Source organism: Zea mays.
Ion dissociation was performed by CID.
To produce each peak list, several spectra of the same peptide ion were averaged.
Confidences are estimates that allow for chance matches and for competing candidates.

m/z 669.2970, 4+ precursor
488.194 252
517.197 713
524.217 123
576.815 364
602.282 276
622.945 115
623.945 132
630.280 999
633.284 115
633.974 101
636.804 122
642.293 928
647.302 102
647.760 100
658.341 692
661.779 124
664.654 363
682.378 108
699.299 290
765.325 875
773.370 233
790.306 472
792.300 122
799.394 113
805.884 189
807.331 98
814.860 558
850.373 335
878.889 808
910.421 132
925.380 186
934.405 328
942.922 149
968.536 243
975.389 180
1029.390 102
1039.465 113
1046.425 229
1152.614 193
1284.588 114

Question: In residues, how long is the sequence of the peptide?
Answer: Residue count: 22.

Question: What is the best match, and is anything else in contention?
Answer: HYSELC[+57.0215]QGAVMDPFEHDPEKER
Reliability: 0.99

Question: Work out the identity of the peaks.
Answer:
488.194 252 b8²⁺
517.197 713 b4
524.217 123 unassigned
576.815 364 unassigned
602.282 276 a5
622.945 115 unassigned
623.945 132 unassigned
630.280 999 b5
633.284 115 y10-H2O²⁺
633.974 101 unassigned
636.804 122 unassigned
642.293 928 y10²⁺
647.302 102 unassigned
647.760 100 unassigned
658.341 692 y5
661.779 124 unassigned
664.654 363 unassigned
682.378 108 unassigned
699.299 290 unassigned
765.325 875 y12²⁺
773.370 233 y6
790.306 472 b6
792.300 122 unassigned
799.394 113 unassigned
805.884 189 unassigned
807.331 98 unassigned
814.860 558 y13²⁺
850.373 335 y14²⁺
878.889 808 y15²⁺
910.421 132 y7
925.380 186 unassigned
934.405 328 y16-NH3²⁺
942.922 149 y16²⁺
968.536 243 unassigned
975.389 180 b8
1029.390 102 b9-NH3
1039.465 113 y8
1046.425 229 b9
1152.614 193 unassigned
1284.588 114 unassigned

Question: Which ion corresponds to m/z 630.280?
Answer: The peak at m/z 630.280 is assigned to b5, which represents the first 5 residues (HYSEL), charge 1+.